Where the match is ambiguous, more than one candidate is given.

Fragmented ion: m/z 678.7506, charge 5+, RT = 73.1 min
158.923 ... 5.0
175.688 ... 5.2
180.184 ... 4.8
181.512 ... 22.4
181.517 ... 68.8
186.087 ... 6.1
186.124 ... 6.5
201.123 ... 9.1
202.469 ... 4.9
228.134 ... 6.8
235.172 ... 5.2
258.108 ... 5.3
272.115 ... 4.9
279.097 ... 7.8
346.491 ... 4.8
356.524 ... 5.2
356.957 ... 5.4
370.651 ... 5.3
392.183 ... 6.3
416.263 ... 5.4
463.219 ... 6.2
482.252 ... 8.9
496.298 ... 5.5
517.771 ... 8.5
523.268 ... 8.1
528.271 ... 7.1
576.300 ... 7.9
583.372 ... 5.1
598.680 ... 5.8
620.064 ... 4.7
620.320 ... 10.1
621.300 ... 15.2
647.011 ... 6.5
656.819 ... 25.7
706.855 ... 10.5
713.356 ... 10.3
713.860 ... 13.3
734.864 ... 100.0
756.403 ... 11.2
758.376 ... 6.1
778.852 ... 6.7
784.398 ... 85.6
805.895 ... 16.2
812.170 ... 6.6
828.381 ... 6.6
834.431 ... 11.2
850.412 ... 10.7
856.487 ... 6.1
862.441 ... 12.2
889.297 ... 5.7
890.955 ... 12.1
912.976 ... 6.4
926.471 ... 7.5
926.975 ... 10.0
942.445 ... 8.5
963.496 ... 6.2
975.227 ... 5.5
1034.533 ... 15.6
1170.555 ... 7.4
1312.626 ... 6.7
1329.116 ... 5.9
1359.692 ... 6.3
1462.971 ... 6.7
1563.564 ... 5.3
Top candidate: MNKFVTELALYDIANVVGVAADLSHC[Carbamidomethyl]NTPVK
Certainty: almost certain
Monoisotopic mass: 3388.7159 Da; Matched intensity: 58%; Backbone bonds with an ion: 15 of 30; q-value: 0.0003; Protein match: malate dehydrogenase (MDH2, P93106); Location: 58-88; Organism: Chlamydomonas reinhardtii; Order not shown by the fragments: M1-V5, T6-E7, L10-D12, G18-V19, S24-K31
Ion assignments: 186.087 (internal AN), 201.123 (internal VT), 228.134 (internal GVA), 258.108 (internal AAD), 279.097 (internal YD), 392.183 (internal LYD), 463.219 (internal ALYD), 482.252 (b8(2+)), 517.771 (b9(2+)), 523.268 (y15(3+)), 528.271 (y9(2+)), 620.320 (b5), 621.300 (y11(2+)), 656.819 (y12(2+)), 713.356 (b12(2+)), 713.860 (b12(2+)+i), 734.864 (y14(2+)), 784.398 (y15(2+)), 850.412 (b7), 862.441 (b15(2+)), 890.955 (y17(2+)), 926.471 (y18(2+)), 926.975 (y18(2+)+i), 942.445 (y8), 963.496 (b8), 1034.533 (b9), 1170.555 (y10), 1312.626 (y12)

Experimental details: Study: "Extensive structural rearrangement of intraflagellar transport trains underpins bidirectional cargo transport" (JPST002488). Species of origin: Chlamydomonas reinhardtii. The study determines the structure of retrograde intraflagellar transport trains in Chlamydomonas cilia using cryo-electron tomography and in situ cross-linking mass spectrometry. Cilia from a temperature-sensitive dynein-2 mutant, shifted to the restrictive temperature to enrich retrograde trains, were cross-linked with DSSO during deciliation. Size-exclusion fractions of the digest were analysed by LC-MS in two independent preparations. The proteins had been digested by trypsin. MS/MS acquired on Orbitrap Eclipse.